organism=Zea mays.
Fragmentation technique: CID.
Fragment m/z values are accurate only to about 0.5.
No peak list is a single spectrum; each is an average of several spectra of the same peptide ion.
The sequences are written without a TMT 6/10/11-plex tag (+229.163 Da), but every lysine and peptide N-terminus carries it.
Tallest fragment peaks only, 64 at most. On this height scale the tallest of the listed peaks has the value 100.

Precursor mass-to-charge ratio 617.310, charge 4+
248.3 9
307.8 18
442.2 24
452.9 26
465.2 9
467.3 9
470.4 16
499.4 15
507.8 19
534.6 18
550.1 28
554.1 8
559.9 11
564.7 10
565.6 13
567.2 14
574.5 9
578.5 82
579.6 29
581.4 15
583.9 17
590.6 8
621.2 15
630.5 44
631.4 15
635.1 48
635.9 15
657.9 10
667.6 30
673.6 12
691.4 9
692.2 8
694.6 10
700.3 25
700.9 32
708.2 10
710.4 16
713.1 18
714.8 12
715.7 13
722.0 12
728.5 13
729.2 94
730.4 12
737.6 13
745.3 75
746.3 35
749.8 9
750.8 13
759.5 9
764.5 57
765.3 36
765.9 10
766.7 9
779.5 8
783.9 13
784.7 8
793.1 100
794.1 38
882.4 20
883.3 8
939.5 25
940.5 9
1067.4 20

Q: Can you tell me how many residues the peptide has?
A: Residues: 20.

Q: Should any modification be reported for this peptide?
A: No modifications to list.

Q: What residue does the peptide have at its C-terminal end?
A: That is arginine (R).

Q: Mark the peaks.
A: 467.3 [y3+ +YER], 630.5 [y4+ +Y], 745.3 [y5+ +D], 882.4 [y6+ +H], 939.5 [y7+ +G], 1067.4 [y9+ +GA], 499.4 [b2+ +IR], 307.8 [b3++ +D], 550.1 [b8++], 578.5 [b9++ +G], 635.1 [b10++ +L], 729.2 [b12++ +MG], 764.5 [b13++ +A], 793.1 [b14++ +G], 667.6 [b17+++ +HDY], 631.4 [y4+ isotope], 746.3 [y5+ isotope], 883.3 [y6+ isotope], 940.5 [y7+ isotope]

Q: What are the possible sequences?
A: IRDLAGWGGLMGAGHDYYER
P(correct): 0.99

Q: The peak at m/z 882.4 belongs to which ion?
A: Peak at m/z 882.4, assigned y6+: the last 6 residues (HDYYER), charge 1+.

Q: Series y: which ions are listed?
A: y3, y4, y5, y6, y7 and y9.

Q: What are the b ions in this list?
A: b2, b3, b8, b9, b10, b12, b13, b14 and b17.